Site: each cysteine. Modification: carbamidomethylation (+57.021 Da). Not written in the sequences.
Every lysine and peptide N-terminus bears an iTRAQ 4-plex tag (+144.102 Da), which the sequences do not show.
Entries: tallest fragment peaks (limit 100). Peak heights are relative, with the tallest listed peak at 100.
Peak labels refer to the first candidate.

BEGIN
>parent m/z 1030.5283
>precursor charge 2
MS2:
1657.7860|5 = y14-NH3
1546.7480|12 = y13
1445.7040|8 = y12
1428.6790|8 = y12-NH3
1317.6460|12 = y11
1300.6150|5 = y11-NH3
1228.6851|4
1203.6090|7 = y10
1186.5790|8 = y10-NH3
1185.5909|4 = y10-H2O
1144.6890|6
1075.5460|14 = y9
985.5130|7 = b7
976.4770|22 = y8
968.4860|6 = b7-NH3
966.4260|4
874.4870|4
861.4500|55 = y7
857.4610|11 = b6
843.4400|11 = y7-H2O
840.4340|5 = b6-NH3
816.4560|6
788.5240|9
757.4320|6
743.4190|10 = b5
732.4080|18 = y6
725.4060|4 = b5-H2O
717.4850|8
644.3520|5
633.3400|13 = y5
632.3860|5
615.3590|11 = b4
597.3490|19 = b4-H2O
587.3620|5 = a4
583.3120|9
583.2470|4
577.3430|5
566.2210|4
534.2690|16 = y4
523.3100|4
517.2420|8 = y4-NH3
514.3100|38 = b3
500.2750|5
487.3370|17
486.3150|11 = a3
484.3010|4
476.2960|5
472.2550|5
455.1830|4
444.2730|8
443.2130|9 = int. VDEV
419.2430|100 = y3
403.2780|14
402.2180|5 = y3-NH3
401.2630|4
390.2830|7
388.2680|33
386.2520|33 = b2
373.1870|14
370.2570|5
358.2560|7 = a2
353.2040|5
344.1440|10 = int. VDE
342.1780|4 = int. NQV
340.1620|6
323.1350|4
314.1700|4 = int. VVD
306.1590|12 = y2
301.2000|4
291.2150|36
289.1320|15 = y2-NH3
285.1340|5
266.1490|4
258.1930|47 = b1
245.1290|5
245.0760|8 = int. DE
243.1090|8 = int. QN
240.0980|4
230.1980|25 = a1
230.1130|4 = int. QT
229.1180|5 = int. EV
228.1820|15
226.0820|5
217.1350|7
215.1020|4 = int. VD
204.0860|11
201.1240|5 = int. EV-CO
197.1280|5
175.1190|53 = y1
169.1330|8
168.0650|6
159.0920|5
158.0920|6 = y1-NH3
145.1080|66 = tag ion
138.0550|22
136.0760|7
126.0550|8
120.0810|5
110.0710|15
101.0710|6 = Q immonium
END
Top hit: LQQTQNQVDEVVDIMR
Confidence: confident
Calculated mass: 2059.0490 Da
Error: -3.4 ppm
Taxon: Mus musculus
Order taken from the database: none

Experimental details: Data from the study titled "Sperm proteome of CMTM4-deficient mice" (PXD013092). Origin (species): Mus musculus. Peptides were produced with trypsin as the protease. Spectra from Q Exactive.